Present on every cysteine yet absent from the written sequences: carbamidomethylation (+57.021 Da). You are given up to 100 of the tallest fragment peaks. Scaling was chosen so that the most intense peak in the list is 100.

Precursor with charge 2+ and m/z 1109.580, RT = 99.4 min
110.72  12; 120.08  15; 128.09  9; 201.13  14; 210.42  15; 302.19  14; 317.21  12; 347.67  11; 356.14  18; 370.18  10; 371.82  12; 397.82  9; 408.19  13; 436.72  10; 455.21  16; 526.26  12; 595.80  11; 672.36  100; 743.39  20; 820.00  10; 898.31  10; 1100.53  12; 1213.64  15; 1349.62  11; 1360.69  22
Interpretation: LTGPSTTTVFLEDLAPEEVAK - 0.90
Chemical formula: C99H160N22O35
Cleavages seen: 6 of 20
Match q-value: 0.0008
Precursor neutral mass: 2217.145 Da
Residues whose order the peaks leave open: L1-V9, E12-L14, P16-E18, V19-K21
Peak annotations:
120.08 → imm F
201.13 → y2-NH3
317.21 → y3
356.14 → internal-PEE
455.21 → internal-PEEV
672.36 → y6
743.39 → y7
1100.53 → y10
1213.64 → y11
1360.69 → y12

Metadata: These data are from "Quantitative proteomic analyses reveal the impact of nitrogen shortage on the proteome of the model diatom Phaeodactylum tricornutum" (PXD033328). Organism(s): Phaeodactylum tricornutum. Experimental condition: strain: Pt1 CCMP2561; material: cells; time: 7 days. Digestion was done with trypsin. Instrument = Q Exactive HF; fragmentation = HCD.